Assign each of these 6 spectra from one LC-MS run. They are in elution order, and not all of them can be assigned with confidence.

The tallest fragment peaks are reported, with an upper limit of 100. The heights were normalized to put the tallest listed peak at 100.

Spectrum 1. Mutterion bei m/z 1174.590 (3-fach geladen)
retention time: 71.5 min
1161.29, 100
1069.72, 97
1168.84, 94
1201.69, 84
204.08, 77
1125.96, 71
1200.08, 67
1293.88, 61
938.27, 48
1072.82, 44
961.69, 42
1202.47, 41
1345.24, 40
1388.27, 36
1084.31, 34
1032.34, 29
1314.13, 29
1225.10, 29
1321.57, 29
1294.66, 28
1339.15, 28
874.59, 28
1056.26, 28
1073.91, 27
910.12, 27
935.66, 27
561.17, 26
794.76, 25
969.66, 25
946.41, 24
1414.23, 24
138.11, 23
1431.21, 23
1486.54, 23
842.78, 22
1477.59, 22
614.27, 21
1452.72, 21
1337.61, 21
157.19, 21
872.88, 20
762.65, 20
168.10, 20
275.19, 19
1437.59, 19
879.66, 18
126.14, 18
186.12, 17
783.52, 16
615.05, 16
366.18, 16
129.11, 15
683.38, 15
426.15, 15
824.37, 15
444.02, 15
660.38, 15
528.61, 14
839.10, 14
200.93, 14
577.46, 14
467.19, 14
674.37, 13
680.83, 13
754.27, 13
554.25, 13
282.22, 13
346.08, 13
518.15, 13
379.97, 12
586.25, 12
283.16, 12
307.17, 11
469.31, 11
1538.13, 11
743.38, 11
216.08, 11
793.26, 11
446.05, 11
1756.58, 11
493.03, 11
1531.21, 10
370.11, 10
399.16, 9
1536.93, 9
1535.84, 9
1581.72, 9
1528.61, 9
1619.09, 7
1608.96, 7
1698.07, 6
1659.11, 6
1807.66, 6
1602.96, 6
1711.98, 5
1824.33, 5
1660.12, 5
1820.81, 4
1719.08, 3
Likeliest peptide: YGPQFTLQHVPDYRQNVYIPGSNATLTNAAGK selected as M+1
Estimated confidence: strong
Ions assigned: 129.11 = y1-H2O+ | 138.11 = y3++ | 186.12 = y2-H2O+ | 204.08 = y2+ | 275.19 = y3+ | 346.08 = y4+ | 561.17 = y6+ | 674.37 = y7+ | 910.12 = y18++ | 935.66 = b8+ | 1069.72 = y20++ | 1072.82 = b9+ | 1073.91 = b9+ isotope | 1125.96 = b31+++ | 1200.08 = b20-H2O++ | 1201.69 = y13+ | 1225.10 = y23++ | 1293.88 = y24++ | 1414.23 = y26++ | 1477.59 = y15+ | 1531.21 = b27++

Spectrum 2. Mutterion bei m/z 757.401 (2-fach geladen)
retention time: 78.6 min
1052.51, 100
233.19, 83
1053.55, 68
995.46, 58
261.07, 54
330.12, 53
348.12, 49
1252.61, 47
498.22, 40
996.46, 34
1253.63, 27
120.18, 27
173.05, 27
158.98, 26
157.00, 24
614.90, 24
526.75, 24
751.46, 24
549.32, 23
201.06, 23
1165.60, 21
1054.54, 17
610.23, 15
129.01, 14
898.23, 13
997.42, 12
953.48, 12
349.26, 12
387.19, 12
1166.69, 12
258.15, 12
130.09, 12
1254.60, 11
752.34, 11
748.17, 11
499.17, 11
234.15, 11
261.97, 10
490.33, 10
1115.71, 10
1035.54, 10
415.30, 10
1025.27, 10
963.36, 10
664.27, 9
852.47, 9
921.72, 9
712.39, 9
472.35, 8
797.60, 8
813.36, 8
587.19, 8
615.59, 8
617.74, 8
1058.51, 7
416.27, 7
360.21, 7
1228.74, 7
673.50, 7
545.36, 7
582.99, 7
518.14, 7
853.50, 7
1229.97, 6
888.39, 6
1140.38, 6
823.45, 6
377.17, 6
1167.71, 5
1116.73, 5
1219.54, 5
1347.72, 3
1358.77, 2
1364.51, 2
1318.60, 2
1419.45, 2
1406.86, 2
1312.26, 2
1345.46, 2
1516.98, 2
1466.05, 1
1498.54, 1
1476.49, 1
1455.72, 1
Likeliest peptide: FLSLGPFSDTTTVK selected as M+1
Estimated confidence: very strong
Ions assigned: 129.01 = y1-H2O+ | 233.19 = a2+ | 261.07 = b2+ | 330.12 = b3-H2O+ | 348.12 = b3+ | 490.33 = a5+ | 498.22 = y9++ | 526.75 = y10++ | 549.32 = y5+ | 587.19 = a6+ | 617.74 = y12-H2O++ | 664.27 = y6+ | 748.17 = p-H2O++ | 751.46 = y7+ | 752.34 = y7+ isotope | 995.46 = y9+ | 996.46 = y9+ isotope | 1035.54 = y10-NH3+ | 1052.51 = y10+ | 1053.55 = y10+ isotope | 1165.60 = y11+ | 1166.69 = y11+ isotope | 1252.61 = y12+ | 1253.63 = y12+ isotope | 1347.72 = y13-H2O+

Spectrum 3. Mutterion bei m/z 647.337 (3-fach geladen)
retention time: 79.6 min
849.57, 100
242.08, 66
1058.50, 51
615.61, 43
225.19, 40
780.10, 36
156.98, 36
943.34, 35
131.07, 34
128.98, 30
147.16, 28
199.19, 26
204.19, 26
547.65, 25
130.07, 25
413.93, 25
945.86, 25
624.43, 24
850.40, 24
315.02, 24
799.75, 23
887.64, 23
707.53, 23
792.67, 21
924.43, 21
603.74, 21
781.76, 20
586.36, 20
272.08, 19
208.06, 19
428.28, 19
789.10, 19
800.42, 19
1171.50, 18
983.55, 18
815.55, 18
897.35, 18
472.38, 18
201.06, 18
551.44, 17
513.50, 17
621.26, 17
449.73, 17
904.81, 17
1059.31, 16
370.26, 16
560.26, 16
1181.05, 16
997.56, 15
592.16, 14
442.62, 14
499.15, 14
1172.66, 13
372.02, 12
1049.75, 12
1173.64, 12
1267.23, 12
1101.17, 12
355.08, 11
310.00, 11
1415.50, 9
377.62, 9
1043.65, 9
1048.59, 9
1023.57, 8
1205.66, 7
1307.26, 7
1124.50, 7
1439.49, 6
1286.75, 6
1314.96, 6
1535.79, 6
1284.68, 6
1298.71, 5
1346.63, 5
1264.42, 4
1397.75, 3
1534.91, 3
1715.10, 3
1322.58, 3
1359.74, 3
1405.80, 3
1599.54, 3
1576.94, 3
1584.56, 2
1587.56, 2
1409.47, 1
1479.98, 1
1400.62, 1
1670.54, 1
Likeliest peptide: LQVGQELIDYFSDRQK selected as M+1
Estimated confidence: very strong
Ions assigned: 128.98 = y1-H2O+ | 147.16 = y1+ | 225.19 = b2-NH3+ | 242.08 = b2+ | 370.26 = a4+ | 499.15 = b9++ | 586.36 = y9++ | 707.53 = y11++ | 780.10 = y6+ | 799.75 = y13++ | 849.57 = y14++ | 897.35 = b15++ | 943.34 = y7+ | 1058.50 = y8+ | 1059.31 = y8+ isotope | 1171.50 = y9+ | 1172.66 = y9+ isotope | 1284.68 = y10+

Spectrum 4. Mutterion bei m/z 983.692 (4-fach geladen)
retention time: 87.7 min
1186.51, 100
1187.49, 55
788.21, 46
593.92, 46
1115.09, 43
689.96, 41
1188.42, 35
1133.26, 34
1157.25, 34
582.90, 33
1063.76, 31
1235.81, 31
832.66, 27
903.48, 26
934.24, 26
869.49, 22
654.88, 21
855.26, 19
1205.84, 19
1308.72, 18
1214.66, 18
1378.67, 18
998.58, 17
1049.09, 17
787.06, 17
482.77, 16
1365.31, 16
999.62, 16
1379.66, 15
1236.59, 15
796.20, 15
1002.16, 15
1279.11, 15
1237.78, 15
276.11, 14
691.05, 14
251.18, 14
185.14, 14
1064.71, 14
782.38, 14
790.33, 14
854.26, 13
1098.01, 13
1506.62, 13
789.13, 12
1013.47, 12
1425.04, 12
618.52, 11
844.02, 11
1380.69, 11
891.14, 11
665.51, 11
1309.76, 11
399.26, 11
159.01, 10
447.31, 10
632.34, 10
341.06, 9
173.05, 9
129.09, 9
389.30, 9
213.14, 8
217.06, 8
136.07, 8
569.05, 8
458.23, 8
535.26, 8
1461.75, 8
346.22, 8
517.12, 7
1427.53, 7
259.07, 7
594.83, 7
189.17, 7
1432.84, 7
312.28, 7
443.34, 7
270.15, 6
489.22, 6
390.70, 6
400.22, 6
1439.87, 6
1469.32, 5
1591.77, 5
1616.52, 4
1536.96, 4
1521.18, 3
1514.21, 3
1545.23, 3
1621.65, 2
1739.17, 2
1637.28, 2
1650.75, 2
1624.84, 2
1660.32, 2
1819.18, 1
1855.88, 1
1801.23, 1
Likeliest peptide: HLATGHYLAAEVDPDFEEECLEFQPSVDPDQDASR selected as M+1
Estimated confidence: very strong
Ions assigned: 136.07 = Y immonium | 251.18 = b2+ | 346.22 = y6++ | 390.70 = b7++ | 447.31 = b8++ | 482.77 = b9++ | 582.90 = b11++ | 593.92 = y11++ | 632.34 = b12++ | 689.96 = b13++ | 788.21 = y7+ | 789.13 = y7+ isotope | 796.20 = b15++ or y14++ | 869.49 = b16++ | 903.48 = y8+ | 934.24 = b17++ | 998.58 = b18++ | 1186.51 = y11+ | 1187.49 = y11+ isotope | 1235.81 = b22++ | 1378.67 = b13+ | 1379.66 = b13+ isotope | 1461.75 = y13+

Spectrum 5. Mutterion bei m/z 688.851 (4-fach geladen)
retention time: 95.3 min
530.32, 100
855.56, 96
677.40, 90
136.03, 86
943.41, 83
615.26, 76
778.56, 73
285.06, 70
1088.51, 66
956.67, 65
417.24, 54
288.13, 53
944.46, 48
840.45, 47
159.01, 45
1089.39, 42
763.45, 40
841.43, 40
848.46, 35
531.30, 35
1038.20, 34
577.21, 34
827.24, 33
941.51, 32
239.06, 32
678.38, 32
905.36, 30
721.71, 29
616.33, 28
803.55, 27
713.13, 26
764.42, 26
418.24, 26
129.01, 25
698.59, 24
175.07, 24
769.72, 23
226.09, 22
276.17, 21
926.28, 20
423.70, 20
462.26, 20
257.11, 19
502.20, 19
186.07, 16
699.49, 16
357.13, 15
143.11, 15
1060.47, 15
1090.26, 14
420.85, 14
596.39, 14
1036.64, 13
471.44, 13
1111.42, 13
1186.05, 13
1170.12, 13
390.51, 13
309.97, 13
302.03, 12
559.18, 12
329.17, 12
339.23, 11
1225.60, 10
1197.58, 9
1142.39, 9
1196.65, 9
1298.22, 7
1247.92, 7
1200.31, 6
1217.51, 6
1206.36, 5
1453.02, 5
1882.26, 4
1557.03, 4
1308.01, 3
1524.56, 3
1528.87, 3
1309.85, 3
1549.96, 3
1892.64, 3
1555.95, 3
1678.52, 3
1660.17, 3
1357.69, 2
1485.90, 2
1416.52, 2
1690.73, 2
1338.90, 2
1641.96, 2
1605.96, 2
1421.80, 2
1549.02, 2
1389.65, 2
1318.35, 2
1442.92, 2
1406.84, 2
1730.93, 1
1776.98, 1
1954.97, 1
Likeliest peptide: SREELPDNFPKEIPGVCYFLELR selected as M+1
Estimated confidence: very strong
Ions assigned: 136.03 = Y immonium | 175.07 = y1+ | 226.09 = b2-H2O+ | 288.13 = y2+ | 339.23 = y5++ | 357.13 = b6++ | 417.24 = y3+ | 420.85 = y6++ | 471.44 = b8++ | 502.20 = b4+ | 530.32 = y4+ | 531.30 = y4+ isotope | 615.26 = b5+ | 616.33 = b5+ isotope | 677.40 = y5+ | 678.38 = y5+ isotope | 713.13 = y18+++ or b12-H2O++ | 721.71 = b12++ | 769.72 = b13-H2O++ or b13-NH3++ | 778.56 = b13++ | 827.24 = b14++ or b7+ | 840.45 = y6+ | 855.56 = b15++ | 905.36 = b16++ | 941.51 = b8+ | 943.41 = y7+ | 944.46 = y7+ isotope | 956.67 = b17++ | 1038.20 = b18++ | 1060.47 = a9+ or y18-NH3++ | 1088.51 = b9+ | 1089.39 = b9+ isotope | 1111.42 = b19++ | 1196.65 = y10+ | 1309.85 = y11+ | 1421.80 = y12-NH3+ | 1555.95 = b13+

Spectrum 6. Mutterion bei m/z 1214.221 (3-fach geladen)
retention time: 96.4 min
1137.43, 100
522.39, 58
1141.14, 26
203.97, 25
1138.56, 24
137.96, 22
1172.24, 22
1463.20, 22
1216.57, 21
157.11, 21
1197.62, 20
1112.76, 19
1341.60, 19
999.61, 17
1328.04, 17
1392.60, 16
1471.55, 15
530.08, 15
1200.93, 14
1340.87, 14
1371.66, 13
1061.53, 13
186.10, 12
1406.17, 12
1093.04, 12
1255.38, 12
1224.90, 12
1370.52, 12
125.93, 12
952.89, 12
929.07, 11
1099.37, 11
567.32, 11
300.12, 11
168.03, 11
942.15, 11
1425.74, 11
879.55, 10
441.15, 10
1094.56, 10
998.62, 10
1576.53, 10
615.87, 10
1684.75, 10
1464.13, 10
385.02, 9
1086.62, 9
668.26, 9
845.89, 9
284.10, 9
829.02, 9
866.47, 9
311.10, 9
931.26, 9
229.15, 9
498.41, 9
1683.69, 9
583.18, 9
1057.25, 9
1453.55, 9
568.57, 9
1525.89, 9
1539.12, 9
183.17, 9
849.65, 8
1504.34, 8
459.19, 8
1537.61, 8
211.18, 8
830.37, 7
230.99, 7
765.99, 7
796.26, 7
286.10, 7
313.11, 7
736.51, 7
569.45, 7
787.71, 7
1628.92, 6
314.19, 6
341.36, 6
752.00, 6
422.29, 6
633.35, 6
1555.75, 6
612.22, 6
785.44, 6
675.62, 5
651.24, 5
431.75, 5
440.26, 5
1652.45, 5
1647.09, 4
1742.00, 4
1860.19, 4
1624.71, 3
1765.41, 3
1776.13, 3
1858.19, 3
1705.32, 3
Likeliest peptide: TEPMAWN[Deamidated]ETADLGLDIGAQGEALGYRQDDPSYR
Estimated confidence: very weak
Alternative assignments: TEPMAWNETADLGLDIGAQGEALGYRQDDPSYR selected as M+1 (very weak); TEPMAWNETADLGLDIGAQ[Deamidated]GEALGYRQDDPSYR (very weak)
Ions assigned, taking the likeliest candidate: 157.11 = y1-H2O+ | 230.99 = b2+ | 300.12 = a3+ | 441.15 = b4-H2O+ or y7++ | 459.19 = b4+ | 522.39 = y4+ | 765.99 = b14++ | 785.44 = y13++ | 942.15 = y17++ | 998.62 = y18++ | 1061.53 = b9+ | 1112.76 = y20++ | 1137.43 = y31+++ | 1141.14 = y21++ | 1197.62 = y22++ | 1255.38 = y23++ | 1341.60 = y25++ | 1463.20 = y27++ | 1652.45 = b31++

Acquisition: organism=Mus musculus. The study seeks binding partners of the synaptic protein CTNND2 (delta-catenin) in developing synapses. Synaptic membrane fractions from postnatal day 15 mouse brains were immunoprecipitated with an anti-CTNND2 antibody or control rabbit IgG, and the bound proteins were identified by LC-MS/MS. Experimental condition: strain: Swiss; material: brain synaptic membrane fraction; time: postnatal day 15. Peptides were generated by digestion with trypsin. For these measurements the instrument was Orbitrap Fusion and fragmentation was done by HCD. The fragment scans are low resolution (about ±0.5 m/z).